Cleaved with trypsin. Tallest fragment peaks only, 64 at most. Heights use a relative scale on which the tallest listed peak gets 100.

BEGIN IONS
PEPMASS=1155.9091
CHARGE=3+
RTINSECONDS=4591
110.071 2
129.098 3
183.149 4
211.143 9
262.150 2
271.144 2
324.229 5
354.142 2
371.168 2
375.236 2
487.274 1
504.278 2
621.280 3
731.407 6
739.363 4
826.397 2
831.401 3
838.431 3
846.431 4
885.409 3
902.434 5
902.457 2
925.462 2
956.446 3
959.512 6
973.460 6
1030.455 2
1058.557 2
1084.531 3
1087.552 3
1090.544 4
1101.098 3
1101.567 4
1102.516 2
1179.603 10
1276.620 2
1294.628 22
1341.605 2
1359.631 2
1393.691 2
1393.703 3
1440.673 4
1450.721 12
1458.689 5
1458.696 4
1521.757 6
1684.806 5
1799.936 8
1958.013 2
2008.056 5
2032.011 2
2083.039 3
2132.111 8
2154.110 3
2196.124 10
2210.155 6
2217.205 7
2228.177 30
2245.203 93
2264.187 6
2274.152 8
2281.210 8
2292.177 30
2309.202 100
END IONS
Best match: QNQYSPLAAEEQVPLIYAGVN(deam)GYLDNIELSR - 0.99
Modifications: deamidation on N21 | Chemical formula: C154H237N39O52 | Calculated monoisotopic mass: 3464.7100 Da | Precursor error: -1.3 ppm | Explained intensity: 24% | Bond coverage: 18 of 30 | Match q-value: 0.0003 | Order not shown by the fragments: Q1-Q3, Y4-L7, A9-E10, E11-Q12, P14-I16, G22-Y23, N26-I27, S30-R31
Fragment annotation: y(11) = 1294.628 | y(13) = 1450.721 | y(10) = 1179.603 | y(14) = 1521.757 | y(8) = 959.512 | y(6) = 731.407 | y(18) = 2008.056 | y(15) = 1684.806 | b(8) = 902.434 | b(13) = 1458.689 | PLI internal = 324.229 | b(13)-H2O = 1440.673 | y(7) = 846.431 | b(7) = 831.401 | b(20)-H2O = 2154.110 | b(8)-NH3 = 885.409 | b(9)-NH3 = 956.446 | y(4) = 504.278 | b(12) = 1359.631 | y(3) = 375.236 | y(11)-H2O = 1276.620 | b(10) = 1102.516 | b(3)-NH3 = 354.142 | y(2) = 262.150 | y(12) = 1393.691 | b(12)-H2O = 1341.605 | b(3) = 371.168